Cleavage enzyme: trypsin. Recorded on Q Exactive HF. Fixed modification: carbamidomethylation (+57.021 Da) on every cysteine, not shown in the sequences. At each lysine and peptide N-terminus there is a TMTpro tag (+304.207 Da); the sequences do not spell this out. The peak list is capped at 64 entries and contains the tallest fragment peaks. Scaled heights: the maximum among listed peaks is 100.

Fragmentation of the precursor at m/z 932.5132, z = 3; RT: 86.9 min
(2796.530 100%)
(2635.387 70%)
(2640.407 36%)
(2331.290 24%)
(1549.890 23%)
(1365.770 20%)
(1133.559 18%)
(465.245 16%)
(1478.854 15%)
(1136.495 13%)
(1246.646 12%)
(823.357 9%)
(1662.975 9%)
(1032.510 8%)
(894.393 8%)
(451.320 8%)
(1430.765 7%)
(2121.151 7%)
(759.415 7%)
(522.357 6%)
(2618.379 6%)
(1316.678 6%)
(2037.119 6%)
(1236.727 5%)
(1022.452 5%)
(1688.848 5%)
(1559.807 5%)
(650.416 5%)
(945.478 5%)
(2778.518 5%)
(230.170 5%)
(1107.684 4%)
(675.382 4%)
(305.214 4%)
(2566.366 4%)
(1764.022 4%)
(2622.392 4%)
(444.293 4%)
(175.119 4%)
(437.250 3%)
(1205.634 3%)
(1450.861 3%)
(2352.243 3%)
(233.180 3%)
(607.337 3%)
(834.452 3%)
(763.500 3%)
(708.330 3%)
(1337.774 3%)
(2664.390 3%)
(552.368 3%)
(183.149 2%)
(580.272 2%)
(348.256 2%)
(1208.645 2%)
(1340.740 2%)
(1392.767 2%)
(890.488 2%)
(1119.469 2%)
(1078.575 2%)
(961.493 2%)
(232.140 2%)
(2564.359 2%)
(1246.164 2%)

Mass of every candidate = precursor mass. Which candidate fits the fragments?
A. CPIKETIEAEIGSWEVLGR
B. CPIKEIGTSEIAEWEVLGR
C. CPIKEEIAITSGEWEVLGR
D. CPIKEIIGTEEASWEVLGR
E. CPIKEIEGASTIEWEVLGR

C, i.e. CPIKEEIAITSGEWEVLGR. The b and y ion matches total 18 for A, 15 for B, 24 for C, 15 for D and 16 for E.

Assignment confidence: firm
Annotation: 175.119: y1 | 232.140: y2 | 444.293: y4 | 759.415: y6 | 945.478: y8 | 1032.510: y9 | 1133.559: y10 | 1246.646: y11 | 1430.765: y13 | 1559.807: y14 | 1688.848: y15 | 2121.151: y16 | 2331.290: y18 | 465.245: b1 | 675.382: b3 | 1107.684: b4 | 1236.727: b5 | 1365.770: b6 | 1478.854: b7 | 1549.890: b8 | 1662.975: b9 | 1764.022: b10 | 2037.119: b13 | 2352.243: b15 | 437.250: a1 | 1337.774: a6 | 1450.861: a7 | 305.214: tag ion